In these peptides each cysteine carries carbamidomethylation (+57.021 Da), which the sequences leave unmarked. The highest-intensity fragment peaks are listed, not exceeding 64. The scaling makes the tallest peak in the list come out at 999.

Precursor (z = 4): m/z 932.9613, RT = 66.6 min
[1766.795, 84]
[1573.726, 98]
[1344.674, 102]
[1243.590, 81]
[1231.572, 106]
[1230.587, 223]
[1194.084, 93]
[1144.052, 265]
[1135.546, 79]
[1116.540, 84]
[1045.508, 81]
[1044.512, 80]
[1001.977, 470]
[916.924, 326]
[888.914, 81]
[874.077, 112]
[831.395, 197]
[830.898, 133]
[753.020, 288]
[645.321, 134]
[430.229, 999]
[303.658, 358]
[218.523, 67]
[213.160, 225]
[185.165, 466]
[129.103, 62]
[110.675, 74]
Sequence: LVSDDLDSSLANLVGNLGIGN(deam)GTTKNDVNWSQPGEK
Probability correct: 0.90
Modifications: deamidation on N21 | Elemental formula: C158H254N44O60 | Error: -0.4 ppm | Cleavages seen: 12 of 35 | Organism: Homo sapiens | Neutral mass: 3727.816 Da | Residues whose order the peaks leave open: L1-V2, S3-L10, L13-V14, G15-L17, G18-I19, G20-N21, G22-D27, V28-N29, S31-Q32, P33-K36
Ions assigned:
y(1)-H2O+	129.10
a(2)+	185.17
b(2)+	213.16
y(4)+	430.23
y(6)+	645.32
y(15)++	830.90
y(7)+	831.40
y(17)++	916.92
y(19)++	1001.98
y(9)+	1044.51
b(10)+	1045.51
b(11)+	1116.54
y(22)-NH3++	1135.55
y(22)++	1144.05
b(12)+	1230.59

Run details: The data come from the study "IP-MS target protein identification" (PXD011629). Antibody cross-linked to CNBr-activated Sepharose 4B, pull-down from membrane or nuclear extracts; target band excised from Coomassie-stained SDS-PAGE, in-gel digested; LC-MS/MS on Q Exactive or LTQ Orbitrap Velos. Enzyme used for proteolysis: trypsin. Spectra were acquired by HCD fragmentation.